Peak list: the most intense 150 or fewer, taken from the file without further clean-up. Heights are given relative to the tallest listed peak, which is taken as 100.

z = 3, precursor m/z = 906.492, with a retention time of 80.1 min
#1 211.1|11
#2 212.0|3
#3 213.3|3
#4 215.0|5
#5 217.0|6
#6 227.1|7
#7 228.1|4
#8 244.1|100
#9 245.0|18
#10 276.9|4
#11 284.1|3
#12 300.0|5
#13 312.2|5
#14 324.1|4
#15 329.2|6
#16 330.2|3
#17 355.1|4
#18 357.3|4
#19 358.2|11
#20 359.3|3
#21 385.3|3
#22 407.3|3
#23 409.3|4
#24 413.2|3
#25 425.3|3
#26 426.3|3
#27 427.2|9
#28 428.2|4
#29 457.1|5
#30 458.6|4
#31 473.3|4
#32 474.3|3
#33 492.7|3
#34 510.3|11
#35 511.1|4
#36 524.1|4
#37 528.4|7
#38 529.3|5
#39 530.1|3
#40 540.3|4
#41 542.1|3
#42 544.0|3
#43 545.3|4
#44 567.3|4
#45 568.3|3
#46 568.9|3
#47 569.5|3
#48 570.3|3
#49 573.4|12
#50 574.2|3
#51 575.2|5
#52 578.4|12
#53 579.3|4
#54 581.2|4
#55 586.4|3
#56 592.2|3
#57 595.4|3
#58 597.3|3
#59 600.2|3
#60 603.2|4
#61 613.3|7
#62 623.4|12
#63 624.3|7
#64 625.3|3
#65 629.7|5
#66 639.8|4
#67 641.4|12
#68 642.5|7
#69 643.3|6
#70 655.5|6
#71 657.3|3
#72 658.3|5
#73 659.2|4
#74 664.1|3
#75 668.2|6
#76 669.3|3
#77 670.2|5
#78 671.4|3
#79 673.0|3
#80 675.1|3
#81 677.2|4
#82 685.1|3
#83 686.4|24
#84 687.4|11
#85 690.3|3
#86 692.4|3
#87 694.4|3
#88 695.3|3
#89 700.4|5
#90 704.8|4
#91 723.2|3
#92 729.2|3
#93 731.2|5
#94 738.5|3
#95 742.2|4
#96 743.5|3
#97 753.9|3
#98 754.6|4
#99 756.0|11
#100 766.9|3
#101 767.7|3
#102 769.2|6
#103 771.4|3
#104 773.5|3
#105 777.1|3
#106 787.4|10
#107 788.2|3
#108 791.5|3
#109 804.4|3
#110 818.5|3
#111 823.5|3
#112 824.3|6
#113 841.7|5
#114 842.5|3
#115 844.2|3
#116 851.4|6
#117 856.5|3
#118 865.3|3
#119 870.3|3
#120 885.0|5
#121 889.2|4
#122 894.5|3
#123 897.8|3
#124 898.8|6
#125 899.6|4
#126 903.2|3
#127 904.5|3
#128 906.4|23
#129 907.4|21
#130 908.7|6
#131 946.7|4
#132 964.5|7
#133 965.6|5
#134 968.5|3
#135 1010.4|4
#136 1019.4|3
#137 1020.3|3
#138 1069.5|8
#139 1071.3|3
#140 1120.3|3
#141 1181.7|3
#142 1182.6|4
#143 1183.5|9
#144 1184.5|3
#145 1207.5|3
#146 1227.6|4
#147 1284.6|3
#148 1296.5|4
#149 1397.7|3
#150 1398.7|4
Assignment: TLNPSQAEKEEGIIPLTDTLPIIPQ
Conf.: fairly high
PTMs: none | Formula: C121H201N29O41 | Bond coverage: 10 of 24
Matched peaks: 244.1: y2, 329.2: b3, 357.3: y3, 426.3: b4, 567.3: y5, 623.4: b6-H2O, 641.4: b6, 642.5: b6 M+1, 756.0: b14^2+, 1227.6: b11, 1284.6: b12, 1397.7: b13

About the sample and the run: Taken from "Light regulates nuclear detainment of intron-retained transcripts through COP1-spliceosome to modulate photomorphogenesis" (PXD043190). The sample comes from Arabidopsis thaliana. Sample details: genotype: DCS5 overexpression (YFP tag); treatment: immunoprecipitation bait DCS5 (YFP tag). Proteins were digested with trypsin. The mass spectrometer used was Orbitrap Fusion, with HCD as the fragmentation method. The fragment scans are low resolution (about ±0.5 m/z).